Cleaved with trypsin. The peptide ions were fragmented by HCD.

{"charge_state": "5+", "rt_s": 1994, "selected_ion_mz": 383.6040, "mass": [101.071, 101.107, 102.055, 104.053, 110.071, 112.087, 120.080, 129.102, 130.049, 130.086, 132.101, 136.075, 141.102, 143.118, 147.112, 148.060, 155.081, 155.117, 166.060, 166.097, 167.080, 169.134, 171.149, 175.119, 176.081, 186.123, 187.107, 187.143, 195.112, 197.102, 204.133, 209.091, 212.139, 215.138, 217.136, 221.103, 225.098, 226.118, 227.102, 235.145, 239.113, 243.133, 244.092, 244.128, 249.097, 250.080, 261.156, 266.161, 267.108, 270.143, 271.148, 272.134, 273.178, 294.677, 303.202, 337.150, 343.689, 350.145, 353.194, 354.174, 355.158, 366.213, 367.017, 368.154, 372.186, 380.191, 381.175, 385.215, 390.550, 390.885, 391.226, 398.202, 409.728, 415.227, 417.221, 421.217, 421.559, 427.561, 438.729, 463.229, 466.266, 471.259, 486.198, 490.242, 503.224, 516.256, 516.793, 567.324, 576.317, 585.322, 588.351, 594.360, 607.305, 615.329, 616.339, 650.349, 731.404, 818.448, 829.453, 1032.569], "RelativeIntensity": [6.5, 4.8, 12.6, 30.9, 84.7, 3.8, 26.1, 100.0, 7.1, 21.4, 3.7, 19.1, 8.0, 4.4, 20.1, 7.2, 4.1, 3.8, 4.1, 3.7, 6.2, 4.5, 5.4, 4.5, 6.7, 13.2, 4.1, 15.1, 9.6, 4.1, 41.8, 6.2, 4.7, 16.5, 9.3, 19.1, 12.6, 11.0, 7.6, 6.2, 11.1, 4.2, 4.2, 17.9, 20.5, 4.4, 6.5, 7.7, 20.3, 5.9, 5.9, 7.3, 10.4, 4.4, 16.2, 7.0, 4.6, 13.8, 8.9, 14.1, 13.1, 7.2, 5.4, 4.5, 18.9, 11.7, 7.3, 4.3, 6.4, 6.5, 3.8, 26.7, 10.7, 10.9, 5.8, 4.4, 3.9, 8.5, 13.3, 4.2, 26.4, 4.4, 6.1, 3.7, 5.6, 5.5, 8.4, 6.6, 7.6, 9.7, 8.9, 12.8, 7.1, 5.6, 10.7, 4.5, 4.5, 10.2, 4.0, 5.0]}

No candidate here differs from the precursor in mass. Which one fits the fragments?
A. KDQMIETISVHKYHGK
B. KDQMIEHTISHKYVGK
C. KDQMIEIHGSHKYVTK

KDQMIEHTISHKYVGK (B). Match counts for b and y ions: 9 for A, 15 for B and 7 for C.

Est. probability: 99%
Peak identities: Q immonium at 101.071, a(1)+ at 101.107, E immonium at 102.055, M immonium at 104.053, H immonium at 110.071, y(1)-H2O+ at 129.102, y(1)-NH3+ at 130.086, Y immonium at 136.075, y(1)+ at 147.112, y(2)-H2O+ at 186.123, y(2)-NH3+ at 187.107, int. TI-CO at 187.143, int. SH-CO at 197.102, y(2)+ at 204.133, int. TI at 215.138, int. HT-H2O at 221.103, int. SH at 225.098, b(2)-H2O+ at 226.118, b(2)-NH3+ at 227.102, int. HT at 239.113, int. IE at 243.133, int. DQ at 244.092, b(2)+ at 244.128, int. EH-H2O at 249.097, int. HK at 266.161, int. EH at 267.108, y(3)+ at 303.202, int. EHT-H2O at 350.145, int. SHK at 353.194, b(3)-H2O+ at 354.174, b(3)-NH3+ at 355.158, y(6)++ at 366.213, int. EHT at 368.154, b(3)+ at 372.186, int. IEH at 380.191, y(10)+++ at 390.550, y(10)+++ isotope at 390.885, y(7)++ at 409.728, y(4)+ at 466.266, y(12)+++ at 471.259, b(4)-NH3+ at 486.198, b(4)+ at 503.224, int. SHKY at 516.256, y(9)++ at 516.793, y(10)-H2O++ at 576.317, y(10)++ at 585.322, y(5)+ at 594.360, y(7)+ at 818.448